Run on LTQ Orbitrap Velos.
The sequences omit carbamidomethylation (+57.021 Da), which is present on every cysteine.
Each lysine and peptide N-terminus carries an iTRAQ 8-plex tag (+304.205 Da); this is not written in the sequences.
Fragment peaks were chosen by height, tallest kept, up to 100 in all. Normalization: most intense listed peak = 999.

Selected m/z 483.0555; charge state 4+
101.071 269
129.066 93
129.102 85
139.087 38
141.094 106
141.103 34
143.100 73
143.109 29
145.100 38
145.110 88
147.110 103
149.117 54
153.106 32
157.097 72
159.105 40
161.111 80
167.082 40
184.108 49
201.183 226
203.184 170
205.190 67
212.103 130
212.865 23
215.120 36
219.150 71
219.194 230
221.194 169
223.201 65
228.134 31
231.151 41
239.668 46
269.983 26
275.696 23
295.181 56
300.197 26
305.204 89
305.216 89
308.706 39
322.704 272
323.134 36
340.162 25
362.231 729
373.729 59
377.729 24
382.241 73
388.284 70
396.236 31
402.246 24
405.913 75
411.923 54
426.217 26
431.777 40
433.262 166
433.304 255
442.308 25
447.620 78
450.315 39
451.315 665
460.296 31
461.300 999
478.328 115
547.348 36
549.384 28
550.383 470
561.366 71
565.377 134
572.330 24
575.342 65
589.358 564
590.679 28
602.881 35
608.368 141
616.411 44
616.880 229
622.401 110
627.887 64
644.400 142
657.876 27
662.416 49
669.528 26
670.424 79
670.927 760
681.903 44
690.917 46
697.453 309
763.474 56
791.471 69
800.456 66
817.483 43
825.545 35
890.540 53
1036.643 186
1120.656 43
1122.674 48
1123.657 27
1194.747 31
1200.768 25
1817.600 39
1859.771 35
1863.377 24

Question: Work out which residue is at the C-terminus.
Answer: K = lysine.

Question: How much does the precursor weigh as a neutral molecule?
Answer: 1928.193 Da, the result of (m/z minus 1.00728) times 4.

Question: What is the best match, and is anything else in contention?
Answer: GVQPNKFVK (prob. 0.99)

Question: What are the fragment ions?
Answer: y1+ at 451.315, y2+ at 550.383, y2++ at 275.696, y3+ at 697.453, y4++ at 565.377, y5++ at 622.401, y6++ at 670.927, y6+++ at 447.620, b1+ at 362.231, b2+ at 461.300, b3+ at 589.358, b5+ at 800.456, b6++ at 616.880, y6-NH3++ at 662.416, b3-NH3+ at 572.330, b6-NH3++ at 608.368, b7-NH3++ at 681.903, a2+ at 433.304, a3+ at 561.366, PN-CO internal at 184.108, PN internal at 212.103, VQ internal at 228.134, QPN internal at 340.162, NK internal at 547.348, PNK internal at 644.400, PNKF internal at 791.471, PNKFV internal at 890.540, imm. Q at 101.071, tag ion at 305.216

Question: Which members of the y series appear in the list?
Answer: y1, y2, y3, y4, y5 and y6.

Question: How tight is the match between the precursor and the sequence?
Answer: Theoretical m/z 483.0567; mass error -2.4 ppm.